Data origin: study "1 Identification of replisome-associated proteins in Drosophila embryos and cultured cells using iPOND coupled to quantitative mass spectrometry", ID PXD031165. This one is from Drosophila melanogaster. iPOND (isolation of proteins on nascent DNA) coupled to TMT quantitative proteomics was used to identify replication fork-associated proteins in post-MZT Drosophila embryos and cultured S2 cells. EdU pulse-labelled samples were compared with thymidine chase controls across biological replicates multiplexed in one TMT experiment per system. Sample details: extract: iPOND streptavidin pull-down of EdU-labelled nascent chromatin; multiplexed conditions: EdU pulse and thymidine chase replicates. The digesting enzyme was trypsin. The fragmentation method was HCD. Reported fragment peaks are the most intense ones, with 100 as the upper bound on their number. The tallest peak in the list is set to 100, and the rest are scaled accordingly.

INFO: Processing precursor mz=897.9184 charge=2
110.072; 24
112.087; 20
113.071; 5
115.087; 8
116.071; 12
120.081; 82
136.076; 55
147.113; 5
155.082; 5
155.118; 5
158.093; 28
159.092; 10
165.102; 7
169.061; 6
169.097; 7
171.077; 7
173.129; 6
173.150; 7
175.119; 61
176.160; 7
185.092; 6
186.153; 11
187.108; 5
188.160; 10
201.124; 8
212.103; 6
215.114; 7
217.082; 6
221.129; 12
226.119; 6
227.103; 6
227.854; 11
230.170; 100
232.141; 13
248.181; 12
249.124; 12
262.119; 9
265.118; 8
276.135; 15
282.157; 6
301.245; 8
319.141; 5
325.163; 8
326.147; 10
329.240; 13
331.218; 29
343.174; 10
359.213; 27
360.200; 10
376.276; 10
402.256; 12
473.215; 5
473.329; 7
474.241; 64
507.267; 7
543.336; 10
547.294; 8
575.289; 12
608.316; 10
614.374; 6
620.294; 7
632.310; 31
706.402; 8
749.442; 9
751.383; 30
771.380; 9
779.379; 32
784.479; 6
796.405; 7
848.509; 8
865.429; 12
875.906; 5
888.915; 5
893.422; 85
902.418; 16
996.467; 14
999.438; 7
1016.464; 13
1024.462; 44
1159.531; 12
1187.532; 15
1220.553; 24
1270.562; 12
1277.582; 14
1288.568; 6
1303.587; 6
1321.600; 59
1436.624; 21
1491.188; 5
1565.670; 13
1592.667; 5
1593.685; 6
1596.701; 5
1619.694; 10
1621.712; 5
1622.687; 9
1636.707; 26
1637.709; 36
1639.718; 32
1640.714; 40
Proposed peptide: (tmt)-EDTGFNMYTFQGR
P(correct): 0.99
Not ruled out: none
Calculated mass: 1793.8246 Da | Error: -1.3 ppm | Bonds covered: 12 of 12 | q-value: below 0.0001 | Neutral mass: 1793.822 Da | Order not shown by the fragments: none
Peak identities:
112.09: imm(R-NH3)
120.08: imm(F)
136.08: imm(Y)
158.09: y1-NH3
175.12: y1
215.11: y2-NH3
217.08: int. DT
221.13: int. TF-CO
230.17: cleaved tag
232.14: y2
249.12: int. TF
262.12: int. FN
265.12: int. YT
276.14: int. FQ
319.14: int. GFN
331.22: a1
343.17: y3-NH3
359.21: b1
360.20: y3
474.24: b2
507.27: y4
547.29: a3
575.29: b3
608.32: y5
632.31: b4
751.38: a5
771.38: y6
779.38: b5
865.43: a6
888.92: parent-H2O^2
893.42: b6
902.42: y7
996.47: a7
999.44: y8-NH3
1016.46: y8
1024.46: b7
1159.53: a8
1187.53: b8
1220.55: y10
1270.56: b9-H2O
1288.57: b9
1303.59: y11-H2O
1321.60: y11
1436.62: y12